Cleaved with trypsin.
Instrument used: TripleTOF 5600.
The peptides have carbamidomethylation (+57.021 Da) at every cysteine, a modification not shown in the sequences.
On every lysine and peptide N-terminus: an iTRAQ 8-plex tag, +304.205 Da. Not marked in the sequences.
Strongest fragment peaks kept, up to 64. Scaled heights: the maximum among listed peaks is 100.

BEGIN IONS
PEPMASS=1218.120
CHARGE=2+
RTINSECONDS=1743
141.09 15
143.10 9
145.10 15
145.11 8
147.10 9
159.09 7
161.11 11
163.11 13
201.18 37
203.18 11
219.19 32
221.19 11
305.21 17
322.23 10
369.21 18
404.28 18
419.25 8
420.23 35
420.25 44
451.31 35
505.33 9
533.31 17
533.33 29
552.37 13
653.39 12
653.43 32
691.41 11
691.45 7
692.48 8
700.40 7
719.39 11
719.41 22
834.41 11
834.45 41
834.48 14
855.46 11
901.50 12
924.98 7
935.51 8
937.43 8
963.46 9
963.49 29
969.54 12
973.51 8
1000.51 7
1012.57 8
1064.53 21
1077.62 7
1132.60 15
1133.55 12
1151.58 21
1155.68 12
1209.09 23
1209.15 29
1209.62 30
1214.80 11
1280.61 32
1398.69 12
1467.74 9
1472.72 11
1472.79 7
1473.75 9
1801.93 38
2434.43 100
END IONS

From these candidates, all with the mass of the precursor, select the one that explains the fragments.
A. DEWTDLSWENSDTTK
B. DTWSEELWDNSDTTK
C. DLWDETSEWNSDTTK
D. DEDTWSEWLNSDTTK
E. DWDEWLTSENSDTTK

It's C: DLWDETSEWNSDTTK. Compare the matched b and y ions: 6 for A, 5 for B, 11 for C, 5 for D and 5 for E.

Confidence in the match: 0.99
Fragment assignments: {"451.31": "y1", "552.37": "y2", "653.43": "y3", "855.46": "y5", "969.54": "y6", "1472.72": "y10", "420.25": "b1", "533.33": "b2", "719.41": "b3", "834.45": "b4", "963.46": "b5", "1064.53": "b6", "1151.58": "b7", "1280.61": "b8", "1133.55": "b7-18", "505.33": "a2", "691.41": "a3", "1209.09": "p-18(2+)", "305.21": "intact tag"}